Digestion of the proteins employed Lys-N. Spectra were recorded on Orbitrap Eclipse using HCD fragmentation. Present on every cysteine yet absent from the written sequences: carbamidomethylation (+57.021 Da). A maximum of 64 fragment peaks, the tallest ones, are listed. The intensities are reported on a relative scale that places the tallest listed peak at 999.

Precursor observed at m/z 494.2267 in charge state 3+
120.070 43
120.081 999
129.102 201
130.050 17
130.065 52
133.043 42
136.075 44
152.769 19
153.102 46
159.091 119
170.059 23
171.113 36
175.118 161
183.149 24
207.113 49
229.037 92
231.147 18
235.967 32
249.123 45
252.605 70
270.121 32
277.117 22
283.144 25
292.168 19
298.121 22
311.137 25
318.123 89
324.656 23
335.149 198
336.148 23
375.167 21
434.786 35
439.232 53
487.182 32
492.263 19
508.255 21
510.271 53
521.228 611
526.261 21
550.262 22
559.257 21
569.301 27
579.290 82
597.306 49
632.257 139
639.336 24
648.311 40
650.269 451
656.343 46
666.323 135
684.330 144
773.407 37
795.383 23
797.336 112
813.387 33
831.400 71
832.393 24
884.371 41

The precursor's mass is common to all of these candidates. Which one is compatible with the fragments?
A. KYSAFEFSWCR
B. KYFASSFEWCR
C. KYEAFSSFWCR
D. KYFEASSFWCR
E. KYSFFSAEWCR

Candidate B.

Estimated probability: 0.99
Assignments:
120.081	imm(F)
133.043	imm(C(cam))
136.075	imm(Y)
159.091	imm(W)
175.118	y1
249.123	FE-28 internal
252.605	y3-17^2
277.117	FE internal
283.144	YF-28 internal
292.168	b2
311.137	YF internal
318.123	y2-17
335.149	y2
439.232	b3
492.263	b4-18
510.271	b4
521.228	y3
579.290	b5-18
597.306	b5
632.257	y4-18
650.269	y4
656.343	a6
666.323	b6-18
684.330	b6
797.336	y5
813.387	b7-18
831.400	b7
884.371	y6